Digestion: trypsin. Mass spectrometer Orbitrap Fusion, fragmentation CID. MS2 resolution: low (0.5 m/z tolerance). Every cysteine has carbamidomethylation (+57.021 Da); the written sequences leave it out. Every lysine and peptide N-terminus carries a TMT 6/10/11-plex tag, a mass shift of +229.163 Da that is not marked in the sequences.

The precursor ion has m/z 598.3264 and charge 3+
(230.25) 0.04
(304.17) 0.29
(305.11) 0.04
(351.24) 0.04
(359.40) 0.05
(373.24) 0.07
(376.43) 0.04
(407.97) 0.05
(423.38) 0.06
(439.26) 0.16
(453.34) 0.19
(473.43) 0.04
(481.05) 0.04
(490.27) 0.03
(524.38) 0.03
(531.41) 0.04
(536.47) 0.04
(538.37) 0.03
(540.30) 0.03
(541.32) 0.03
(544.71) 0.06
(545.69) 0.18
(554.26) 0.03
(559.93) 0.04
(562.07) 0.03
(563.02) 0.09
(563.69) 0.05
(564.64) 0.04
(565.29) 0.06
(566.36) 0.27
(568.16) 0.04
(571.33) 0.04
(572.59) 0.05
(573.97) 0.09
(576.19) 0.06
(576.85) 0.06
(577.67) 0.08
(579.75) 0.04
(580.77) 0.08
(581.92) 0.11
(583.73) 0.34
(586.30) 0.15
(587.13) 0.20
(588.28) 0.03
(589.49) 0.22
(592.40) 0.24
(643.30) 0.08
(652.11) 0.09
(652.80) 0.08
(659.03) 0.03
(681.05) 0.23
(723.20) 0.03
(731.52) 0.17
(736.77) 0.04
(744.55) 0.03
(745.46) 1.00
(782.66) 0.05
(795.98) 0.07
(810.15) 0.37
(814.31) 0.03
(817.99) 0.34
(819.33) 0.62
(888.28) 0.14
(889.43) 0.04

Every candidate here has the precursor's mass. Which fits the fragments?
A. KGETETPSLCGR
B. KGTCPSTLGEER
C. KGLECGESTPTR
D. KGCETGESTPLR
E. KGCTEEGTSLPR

The answer is B, KGTCPSTLGEER. The counts of b and y ions that match are 3 for A, 12 for B, 3 for C, 3 for D and 5 for E.

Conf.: firm
Interpreted peaks:
mz,ion
304.17,y2
453.34,b4^2
490.27,y4
545.69,b6^2
566.36,y10-18^2
586.30,y5-17
592.40,p-18^3
652.11,b8^2
681.05,b9^2
745.46,b3 or b10^2
810.15,b11^2
888.28,y8
889.43,y8 13C